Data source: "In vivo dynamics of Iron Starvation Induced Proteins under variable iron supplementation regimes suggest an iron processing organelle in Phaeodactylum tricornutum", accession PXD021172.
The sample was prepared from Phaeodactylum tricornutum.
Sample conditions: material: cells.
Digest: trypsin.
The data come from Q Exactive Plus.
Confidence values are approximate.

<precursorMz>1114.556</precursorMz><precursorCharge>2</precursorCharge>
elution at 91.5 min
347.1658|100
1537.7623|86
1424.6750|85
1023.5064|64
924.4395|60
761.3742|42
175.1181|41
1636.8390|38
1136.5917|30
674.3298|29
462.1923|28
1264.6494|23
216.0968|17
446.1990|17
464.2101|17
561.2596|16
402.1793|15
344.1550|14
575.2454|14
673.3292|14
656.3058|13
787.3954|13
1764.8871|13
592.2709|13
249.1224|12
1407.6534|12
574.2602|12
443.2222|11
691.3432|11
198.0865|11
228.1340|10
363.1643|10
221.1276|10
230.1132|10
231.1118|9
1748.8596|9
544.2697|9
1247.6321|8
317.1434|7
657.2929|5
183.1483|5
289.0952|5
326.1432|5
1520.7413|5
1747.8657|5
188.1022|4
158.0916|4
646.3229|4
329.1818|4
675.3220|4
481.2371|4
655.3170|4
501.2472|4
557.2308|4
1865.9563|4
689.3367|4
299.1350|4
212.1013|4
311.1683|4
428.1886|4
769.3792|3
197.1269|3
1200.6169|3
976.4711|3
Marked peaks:
175.1181 y1 +R
347.1658 y3 +GD
462.1923 y4 +D
561.2596 y5 +V
761.3742 y7 +SL
924.4395 y8 +Y
1023.5064 y9 +V
1136.5917 y10 +I
1264.6494 y11 +Q
1424.6750 y12 +C(cam)
1537.7623 y13 +I
769.3792 y13++
1636.8390 y14 +V
1764.8871 y15 +Q
249.1224 b2 +FT
363.1643 b3 +N
464.2101 b4 +T
592.2709 b5 +Q
691.3432 b6 +V
158.0916 y1-NH3
1247.6321 y11-NH3
1407.6534 y12-NH3
1520.7413 y13-NH3
1747.8657 y15-NH3
231.1118 b2-H2O
446.1990 b4-H2O
574.2602 b5-H2O
575.2454 b5-NH3
673.3292 b6-H2O
787.3954 b7-NH3
221.1276 a2
188.1022 TN-CO internal
198.0865 TN-H2O internal
212.1013 TQ-H2O internal
216.0968 TN internal
228.1340 QV internal
230.1132 TQ internal
289.0952 C(cam)Q internal
299.1350 TNT-H2O internal
311.1683 TQV-H2O internal
317.1434 TNT internal
326.1432 NTQ-H2O internal
329.1818 TQV internal
344.1550 NTQ internal
402.1793 IC(cam)Q internal
443.2222 NTQV internal
501.2472 QVIC(cam) internal
1748.8596 y15-NH3 iso1
Top hit: FTNTQVIC(cam)QIVYSLVDGDR
Match confidence: confident
PTMs: carbamidomethylation on C8
Monoisotopic mass: 2227.0943 Da
From protein: Large ribosomal subunit protein uL18 C-terminal eukaryotes domain-containing protein (PTTT1_LOCUS2792, A0A8J9RYD6)
Protein positions: 54-72
Organism: Phaeodactylum tricornutum
Observed mass: 2227.097 Da
Order taken from the database: F1-T2, S13-L14, G17-D18